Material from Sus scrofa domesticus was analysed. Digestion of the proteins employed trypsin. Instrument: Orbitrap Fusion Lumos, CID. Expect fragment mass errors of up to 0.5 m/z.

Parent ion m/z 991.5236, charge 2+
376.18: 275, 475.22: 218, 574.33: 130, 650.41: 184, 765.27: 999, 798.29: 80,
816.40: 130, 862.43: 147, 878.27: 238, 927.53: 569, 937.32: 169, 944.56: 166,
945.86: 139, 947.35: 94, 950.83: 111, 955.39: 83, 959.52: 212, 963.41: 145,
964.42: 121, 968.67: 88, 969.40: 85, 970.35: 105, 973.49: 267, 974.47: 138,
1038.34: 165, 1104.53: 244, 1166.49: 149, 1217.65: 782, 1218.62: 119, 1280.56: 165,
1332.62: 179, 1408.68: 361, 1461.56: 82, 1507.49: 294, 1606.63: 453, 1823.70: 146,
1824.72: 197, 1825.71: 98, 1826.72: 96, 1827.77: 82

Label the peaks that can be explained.
765.27 b5; 1217.65 y8; 927.53 y6-NH3; 1606.63 b12; 1408.68 b10; 1507.49 b11; 376.18 y1; 1104.53 y7; 878.27 b6; 475.22 y2; 650.41 b4; 1332.62 y9; 944.56 y6; 1280.56 b9; 1038.34 b7; 1166.49 b8; 816.40 y5; 574.33 y3; 1218.62 y8 iso1; 1461.56 y10; 798.29 y5-H2O

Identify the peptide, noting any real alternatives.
{"[TMT6plex]-GSFEDLC[Carbamidomethyl]QNQVVK[TMT6plex]": "very strong, 99%"}

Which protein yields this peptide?
Long-chain-fatty-acid--CoA ligase (ACSL5, A0A8D1ET86), residues 647 to 659 (other genes whose proteins hold it: 2).